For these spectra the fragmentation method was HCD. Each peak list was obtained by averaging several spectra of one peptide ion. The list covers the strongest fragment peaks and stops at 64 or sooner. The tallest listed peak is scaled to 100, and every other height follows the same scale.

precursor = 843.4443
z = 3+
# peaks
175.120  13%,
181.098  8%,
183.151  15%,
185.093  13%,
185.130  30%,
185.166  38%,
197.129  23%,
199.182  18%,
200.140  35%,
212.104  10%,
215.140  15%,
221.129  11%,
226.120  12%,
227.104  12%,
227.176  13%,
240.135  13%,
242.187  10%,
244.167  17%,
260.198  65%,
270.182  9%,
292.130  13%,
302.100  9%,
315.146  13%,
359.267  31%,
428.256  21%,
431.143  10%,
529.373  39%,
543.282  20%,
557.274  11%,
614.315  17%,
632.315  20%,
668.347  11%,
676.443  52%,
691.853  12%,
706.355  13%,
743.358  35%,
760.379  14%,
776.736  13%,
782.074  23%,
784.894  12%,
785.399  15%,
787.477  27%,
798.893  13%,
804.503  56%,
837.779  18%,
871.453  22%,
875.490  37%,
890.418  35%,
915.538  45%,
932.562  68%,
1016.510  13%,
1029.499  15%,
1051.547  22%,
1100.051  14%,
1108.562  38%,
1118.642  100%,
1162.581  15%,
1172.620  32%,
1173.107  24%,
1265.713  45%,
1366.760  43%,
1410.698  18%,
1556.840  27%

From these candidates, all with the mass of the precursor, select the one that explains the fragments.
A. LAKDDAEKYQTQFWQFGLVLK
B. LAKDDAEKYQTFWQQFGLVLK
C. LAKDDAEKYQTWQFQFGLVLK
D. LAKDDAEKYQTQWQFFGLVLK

Candidate B. The b and y ions that match come to 17 for A, 21 for B, 17 for C and 16 for D.

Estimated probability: 99%
Interpreted peaks: 185.130 b(2), 200.140 internal AK, 242.187 y(2)-H2O, 260.198 y(2), 270.182 internal GLV, 292.130 internal YQ, 302.100 internal DDA, 315.146 internal WQ, 359.267 y(3), 428.256 b(4), 431.143 internal DDAE, 529.373 y(5), 543.282 b(5), 614.315 b(6), 632.315 b(11)²⁺, 676.443 y(6), 743.358 b(7), 782.074 y(19)³⁺, 787.477 y(7)-NH3, 798.893 b(13)²⁺, 804.503 y(7), 837.779 prec-NH3³⁺, 871.453 b(8), 915.538 y(8)-NH3, 932.562 y(8), 1016.510 b(9)-H2O, 1100.051 y(18)-NH3²⁺, 1108.562 y(18)²⁺, 1118.642 y(9), 1162.581 b(10), 1172.620 y(19)²⁺, 1173.107 y(19)²⁺ isotope, 1265.713 y(10), 1366.760 y(11), 1410.698 b(12)